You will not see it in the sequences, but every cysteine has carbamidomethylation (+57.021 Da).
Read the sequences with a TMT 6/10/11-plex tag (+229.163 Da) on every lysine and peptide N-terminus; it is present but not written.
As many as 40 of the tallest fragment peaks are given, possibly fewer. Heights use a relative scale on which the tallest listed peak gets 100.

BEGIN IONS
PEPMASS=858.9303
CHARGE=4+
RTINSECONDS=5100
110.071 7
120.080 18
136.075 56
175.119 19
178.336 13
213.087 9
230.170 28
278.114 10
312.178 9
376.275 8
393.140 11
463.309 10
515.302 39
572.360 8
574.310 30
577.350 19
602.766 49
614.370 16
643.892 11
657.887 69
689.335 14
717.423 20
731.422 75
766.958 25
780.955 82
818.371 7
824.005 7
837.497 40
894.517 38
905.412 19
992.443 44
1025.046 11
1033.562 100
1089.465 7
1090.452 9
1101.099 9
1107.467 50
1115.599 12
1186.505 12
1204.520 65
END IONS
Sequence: GLDVEDVKFVINYDYPN[+0.9840]SSEDYVHR
ID confidence: very strong, 98%
Modifications: deamidation on N17
Calculated mass: 3431.6927 Da
Precursor error: -0.2 ppm
Intensity explained: 88%
Cleavages seen: 17 of 24
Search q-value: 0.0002
Protein match: Probable ATP-dependent RNA helicase DDX17 (DDX17, Q92841)
Protein positions: 481-505
Species: Homo sapiens
Observed mass: 3431.692 Da
Stretches of unproven order: G1-D3, E5-K8, Y13-D14, Y22-V23
Fragment matches: b14^2+ at 1033.56; b10^2+ at 780.96; b9^2+ at 731.42; b8^2+ at 657.89; y10 at 1204.52; immonium Y at 136.08; y9 at 1107.47; y10^2+ at 602.77; y8 at 992.44; b11^2+ at 837.50; b3 at 515.30; b12^2+ at 894.52; y4 at 574.31; intact tag at 230.17; y1 at 175.12; y7 at 905.41; immonium F at 120.08; b4 at 614.37; y5 at 689.34; y10-H2O at 1186.51; internal-NYD at 393.14; b14-NH3^2+ at 1025.05; internal-NY at 278.11; internal-PN[+0.9840] at 213.09; y2 at 312.18; y9-NH3 at 1090.45; internal-DVK at 572.36; immonium H at 110.07; y6 at 818.37; y9-H2O at 1089.47

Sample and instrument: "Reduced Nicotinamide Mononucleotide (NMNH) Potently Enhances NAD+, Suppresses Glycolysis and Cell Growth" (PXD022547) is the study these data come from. The sample is from Homo sapiens. Sample conditions: material: cultured cells. Protein digestion was performed with trypsin. The mass spectrometer used was Orbitrap Fusion Lumos, with HCD as the fragmentation method.